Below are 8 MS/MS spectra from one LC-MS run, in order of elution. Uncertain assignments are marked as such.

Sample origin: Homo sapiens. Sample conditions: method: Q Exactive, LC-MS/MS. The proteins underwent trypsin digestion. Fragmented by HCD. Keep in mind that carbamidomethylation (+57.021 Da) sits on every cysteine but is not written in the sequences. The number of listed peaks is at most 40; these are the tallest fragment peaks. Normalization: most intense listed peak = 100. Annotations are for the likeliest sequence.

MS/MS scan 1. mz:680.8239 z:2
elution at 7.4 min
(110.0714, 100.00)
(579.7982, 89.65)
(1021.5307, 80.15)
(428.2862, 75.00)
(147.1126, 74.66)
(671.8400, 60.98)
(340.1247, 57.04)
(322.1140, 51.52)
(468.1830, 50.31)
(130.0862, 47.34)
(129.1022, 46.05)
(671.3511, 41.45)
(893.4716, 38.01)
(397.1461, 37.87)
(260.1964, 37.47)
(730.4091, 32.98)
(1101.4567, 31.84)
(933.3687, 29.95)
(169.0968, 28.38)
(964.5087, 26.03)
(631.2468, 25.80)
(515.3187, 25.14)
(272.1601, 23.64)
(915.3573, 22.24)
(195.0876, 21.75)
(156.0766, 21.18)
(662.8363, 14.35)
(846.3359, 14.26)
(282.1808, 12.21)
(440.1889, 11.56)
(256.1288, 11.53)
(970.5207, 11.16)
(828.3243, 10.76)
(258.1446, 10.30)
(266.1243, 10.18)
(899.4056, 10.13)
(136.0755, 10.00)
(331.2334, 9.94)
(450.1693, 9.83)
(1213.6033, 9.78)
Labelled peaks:
110.0714,imm(H)
129.1022,y1-H2O
130.0862,y1-NH3
136.0755,imm(Y)
147.1126,y1
169.0968,internal-PA
195.0876,internal-HG
256.1288,internal-SPA
260.1964,y2
266.1243,internal-HGA
282.1808,internal-PAI
322.1140,b3-H2O
331.2334,y3
340.1247,b3
397.1461,b4
428.2862,y4
440.1889,a5
450.1693,b5-H2O
468.1830,b5
515.3187,y5
579.7982,y11++
631.2468,b6
730.4091,y7
828.3243,b8-H2O
846.3359,b8
893.4716,y8
915.3573,b9-H2O
933.3687,b9
964.5087,y9
1021.5307,y10
1101.4567,b11
Call: SDHGAYSQSPAIK
How sure: 90%
Source protein: DDB1- and CUL4-associated factor 1 (DCAF1, Q9Y4B6)

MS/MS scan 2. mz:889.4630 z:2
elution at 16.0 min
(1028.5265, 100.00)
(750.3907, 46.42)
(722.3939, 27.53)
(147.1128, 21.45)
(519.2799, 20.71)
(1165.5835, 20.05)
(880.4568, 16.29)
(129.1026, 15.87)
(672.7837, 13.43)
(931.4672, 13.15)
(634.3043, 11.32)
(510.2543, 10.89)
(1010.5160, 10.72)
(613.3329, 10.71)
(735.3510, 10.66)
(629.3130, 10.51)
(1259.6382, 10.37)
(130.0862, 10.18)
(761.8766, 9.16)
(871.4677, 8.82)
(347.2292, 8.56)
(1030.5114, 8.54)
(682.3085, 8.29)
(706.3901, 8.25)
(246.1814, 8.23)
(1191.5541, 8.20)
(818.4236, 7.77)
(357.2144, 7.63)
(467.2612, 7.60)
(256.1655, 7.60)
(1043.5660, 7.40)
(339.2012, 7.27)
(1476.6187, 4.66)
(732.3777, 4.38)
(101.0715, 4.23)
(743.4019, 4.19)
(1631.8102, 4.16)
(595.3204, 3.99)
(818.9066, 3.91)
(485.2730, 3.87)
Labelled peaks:
101.0715,imm(Q)
129.1026,y1-H2O
130.0862,y1-NH3
147.1128,y1
246.1814,y2
256.1655,b3
339.2012,b4-H2O
347.2292,y3
357.2144,b4
467.2612,b5-H2O
485.2730,b5
510.2543,internal-PPVTN[+0.9840]
519.2799,y5
595.3204,b6-H2O
613.3329,b6
634.3043,y6
722.3939,a7
732.3777,b7-H2O
735.3510,y7
750.3907,b7
761.8766,y14++
818.4236,y15++
880.4568,precursor-H2O++
931.4672,y9
1010.5160,y10-H2O
1028.5265,y10
1043.5660,b10
1165.5835,y11
1259.6382,b12
1631.8102,b16
Call: AALTQQHPPVTN[+0.9840]GDTVK
How sure: 90%
Source protein: Cyclic AMP-dependent transcription factor ATF-2 (ATF2, P15336)

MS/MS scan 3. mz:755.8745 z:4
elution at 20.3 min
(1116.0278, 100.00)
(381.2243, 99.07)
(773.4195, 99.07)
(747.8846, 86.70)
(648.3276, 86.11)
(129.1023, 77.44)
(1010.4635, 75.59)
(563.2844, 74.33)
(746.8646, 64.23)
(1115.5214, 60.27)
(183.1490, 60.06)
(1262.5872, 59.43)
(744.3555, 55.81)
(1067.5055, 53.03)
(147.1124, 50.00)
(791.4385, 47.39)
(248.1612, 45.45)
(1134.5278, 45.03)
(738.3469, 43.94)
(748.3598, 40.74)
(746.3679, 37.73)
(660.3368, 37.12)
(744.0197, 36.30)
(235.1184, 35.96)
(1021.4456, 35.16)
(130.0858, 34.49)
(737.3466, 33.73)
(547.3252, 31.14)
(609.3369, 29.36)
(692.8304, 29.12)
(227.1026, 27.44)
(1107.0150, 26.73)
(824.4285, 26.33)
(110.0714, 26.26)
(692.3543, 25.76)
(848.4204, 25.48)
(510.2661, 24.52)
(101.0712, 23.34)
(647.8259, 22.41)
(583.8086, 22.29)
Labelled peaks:
101.0712,imm(Q)
110.0714,imm(H)
129.1023,y1-H2O
130.0858,y1-NH3
147.1124,y1
227.1026,b2
235.1184,internal-PH
381.2243,y3
510.2661,y4
563.2844,b5-H2O
609.3369,y5
660.3368,b6-H2O
737.3466,y13-NH3++
744.0197,y20+++
744.3555,y20+++ M+1
773.4195,b7-H2O
791.4385,b7
824.4285,y7
1010.4635,y18++
1107.0150,y20-NH3++
1115.5214,y20++
1116.0278,y20++ M+1
Call: EPKPEPLPLGSQQEHEQSGQNTVEPHK
How sure: 90%
Source protein: Zinc finger protein 592 (ZNF592, Q92610)

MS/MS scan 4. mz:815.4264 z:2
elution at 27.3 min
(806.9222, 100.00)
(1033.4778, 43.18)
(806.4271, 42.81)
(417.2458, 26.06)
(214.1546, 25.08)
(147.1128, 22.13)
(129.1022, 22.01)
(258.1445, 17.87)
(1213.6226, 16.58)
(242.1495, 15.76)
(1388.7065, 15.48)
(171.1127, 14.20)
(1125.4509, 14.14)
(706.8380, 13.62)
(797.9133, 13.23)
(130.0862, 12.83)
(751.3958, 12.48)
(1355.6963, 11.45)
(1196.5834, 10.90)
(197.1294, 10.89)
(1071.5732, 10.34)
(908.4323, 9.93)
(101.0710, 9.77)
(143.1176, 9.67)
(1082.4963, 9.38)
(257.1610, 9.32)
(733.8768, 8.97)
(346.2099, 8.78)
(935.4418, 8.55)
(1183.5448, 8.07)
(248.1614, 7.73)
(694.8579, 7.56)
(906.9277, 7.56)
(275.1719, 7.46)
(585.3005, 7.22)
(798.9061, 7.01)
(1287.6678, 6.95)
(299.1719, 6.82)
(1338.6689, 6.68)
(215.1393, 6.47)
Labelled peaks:
101.0710,a1
129.1022,y1-H2O
130.0862,y1-NH3
143.1176,internal-IG-CO
147.1128,y1
171.1127,internal-IG
197.1294,internal-LT-H2O
214.1546,a2
215.1393,internal-LT
242.1495,b2
257.1610,y2-H2O
258.1445,y2-NH3
275.1719,y2
346.2099,y3
417.2458,y4
585.3005,y6-H2O
694.8579,y14++
733.8768,b15-NH3++
751.3958,y15++
806.4271,precursor-H2O++
806.9222,precursor-NH3++
1071.5732,y11
1196.5834,b12-NH3
1213.6226,b12
1287.6678,y13
1338.6689,b14-NH3
1355.6963,b14
1388.7065,y14
Call: QLTTDAARIGADAAQK
How sure: 90%
Source protein: Mediator of RNA polymerase II transcription subunit 8 (MED8, Q96G25)

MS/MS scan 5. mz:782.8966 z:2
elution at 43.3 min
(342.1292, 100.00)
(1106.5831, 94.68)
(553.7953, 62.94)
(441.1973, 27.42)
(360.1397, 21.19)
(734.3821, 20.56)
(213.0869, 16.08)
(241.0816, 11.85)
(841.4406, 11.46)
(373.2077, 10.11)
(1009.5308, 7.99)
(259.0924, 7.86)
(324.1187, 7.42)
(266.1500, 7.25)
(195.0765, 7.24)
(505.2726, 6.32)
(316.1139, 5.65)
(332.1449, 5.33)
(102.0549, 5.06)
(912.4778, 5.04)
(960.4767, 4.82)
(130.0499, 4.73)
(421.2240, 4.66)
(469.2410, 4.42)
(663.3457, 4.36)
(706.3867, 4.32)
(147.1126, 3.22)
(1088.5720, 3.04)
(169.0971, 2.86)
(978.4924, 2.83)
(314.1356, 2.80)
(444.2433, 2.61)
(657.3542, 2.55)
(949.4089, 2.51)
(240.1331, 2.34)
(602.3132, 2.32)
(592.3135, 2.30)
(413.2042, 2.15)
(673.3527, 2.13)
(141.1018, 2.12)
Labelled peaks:
102.0549,a1
130.0499,b1
141.1018,internal-PA-CO
147.1126,y1
169.0971,internal-PA
240.1331,internal-APA
241.0816,b2-H2O
259.0924,b2
266.1500,internal-PPA
332.1449,a3
342.1292,b3-H2O
360.1397,b3
373.2077,y3
421.2240,y9++
441.1973,b4-H2O
444.2433,y4
469.2410,internal-PAASAA
505.2726,y11++
553.7953,y12++
602.3132,y6
673.3527,y7
841.4406,y9
912.4778,y10
1009.5308,y11
1088.5720,y12-H2O
1106.5831,y12
Call: [+42.0106]-SETVPPAPAASAAPEK
How sure: 99%
Source protein: Histone H1.1 (H1-1, Q02539)

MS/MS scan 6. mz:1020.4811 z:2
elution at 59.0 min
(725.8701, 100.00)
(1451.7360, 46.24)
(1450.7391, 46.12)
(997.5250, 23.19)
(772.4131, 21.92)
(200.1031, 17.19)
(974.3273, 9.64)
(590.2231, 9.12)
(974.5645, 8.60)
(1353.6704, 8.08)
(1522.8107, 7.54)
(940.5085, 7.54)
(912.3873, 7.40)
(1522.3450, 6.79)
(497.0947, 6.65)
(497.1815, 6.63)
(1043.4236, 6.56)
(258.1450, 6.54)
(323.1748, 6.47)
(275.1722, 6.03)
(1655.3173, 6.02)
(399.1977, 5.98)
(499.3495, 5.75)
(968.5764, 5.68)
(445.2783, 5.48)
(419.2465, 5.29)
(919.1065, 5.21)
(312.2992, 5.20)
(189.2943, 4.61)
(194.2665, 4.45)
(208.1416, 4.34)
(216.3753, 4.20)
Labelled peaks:
200.1031,internal-AQ
258.1450,y2-NH3
275.1722,y2
445.2783,y4
590.2231,b6
725.8701,y14++
772.4131,y7
912.3873,b9
940.5085,y9
997.5250,y10
1043.4236,b10
1353.6704,y13
1450.7391,y14
1451.7360,y14 M+1
Call: GSAQMDPPQMGPAPTEAVQK
How sure: 90%
Source protein: RE1-silencing transcription factor (REST, Q13127)

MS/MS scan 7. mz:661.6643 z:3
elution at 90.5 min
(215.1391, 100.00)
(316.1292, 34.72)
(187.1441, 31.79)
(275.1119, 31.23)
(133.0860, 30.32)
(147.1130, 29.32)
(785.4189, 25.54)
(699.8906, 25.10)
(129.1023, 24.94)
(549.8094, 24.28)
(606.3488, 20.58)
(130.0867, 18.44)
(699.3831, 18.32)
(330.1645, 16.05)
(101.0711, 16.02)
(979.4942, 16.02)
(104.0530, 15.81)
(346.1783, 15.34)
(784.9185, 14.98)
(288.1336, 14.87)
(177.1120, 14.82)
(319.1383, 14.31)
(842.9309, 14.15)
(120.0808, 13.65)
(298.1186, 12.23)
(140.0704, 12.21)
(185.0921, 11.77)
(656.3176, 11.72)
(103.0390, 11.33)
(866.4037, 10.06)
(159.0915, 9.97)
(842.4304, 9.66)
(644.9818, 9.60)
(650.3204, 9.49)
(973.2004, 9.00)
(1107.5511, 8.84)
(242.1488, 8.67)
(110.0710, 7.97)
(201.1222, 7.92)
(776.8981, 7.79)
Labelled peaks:
101.0711,imm(Q)
104.0530,imm(M)
110.0710,imm(H)
129.1023,y1-H2O
130.0867,y1-NH3
147.1130,y1
159.0915,imm(W)
185.0921,a2
330.1645,internal-TEV
549.8094,y9++
606.3488,y10++
699.3831,y11++
699.8906,y11++ M+1
784.9185,y13++
785.4189,y13++ M+1
842.4304,y14++
842.9309,y14++ M+1
Call: [-17.0265]-QTSDGNWLMVHRTEVVK
How sure: 90%
Source protein: Copine-3 (CPNE3, O75131)

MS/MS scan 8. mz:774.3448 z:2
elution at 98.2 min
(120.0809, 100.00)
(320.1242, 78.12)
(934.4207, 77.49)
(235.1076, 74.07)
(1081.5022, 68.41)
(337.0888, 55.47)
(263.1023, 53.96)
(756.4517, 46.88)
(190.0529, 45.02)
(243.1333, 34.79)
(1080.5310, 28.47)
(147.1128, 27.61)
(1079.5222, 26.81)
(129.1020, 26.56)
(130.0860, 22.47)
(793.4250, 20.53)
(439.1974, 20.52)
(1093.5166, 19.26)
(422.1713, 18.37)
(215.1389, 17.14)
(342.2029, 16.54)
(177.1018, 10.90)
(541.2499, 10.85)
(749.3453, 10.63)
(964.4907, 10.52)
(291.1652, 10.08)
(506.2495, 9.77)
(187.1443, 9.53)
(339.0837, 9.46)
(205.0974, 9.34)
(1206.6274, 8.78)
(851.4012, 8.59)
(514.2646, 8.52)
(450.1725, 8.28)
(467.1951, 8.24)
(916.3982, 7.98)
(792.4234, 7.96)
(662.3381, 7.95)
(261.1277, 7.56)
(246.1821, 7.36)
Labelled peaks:
120.0809,imm(F)
129.1020,y1-H2O
130.0860,y1-NH3
147.1128,y1
177.1018,internal-FG-CO
205.0974,internal-FG
235.1076,a2
263.1023,b2
291.1652,y3
320.1242,b3
439.1974,y8++
467.1951,b4
506.2495,y5
541.2499,y10++
749.3453,y7
916.3982,y9-H2O
934.4207,y9
1081.5022,y10
Call: DFGFFGQN[+0.9840]QNTGSK
How sure: 55%
Close rivals: DFGFFGQNQ[+0.9840]NTGSK (30%); DFGFFGQNQN[+0.9840]TGSK (10%)
Source protein: DnaJ homolog subfamily B member 9 (DNAJB9, Q9UBS3)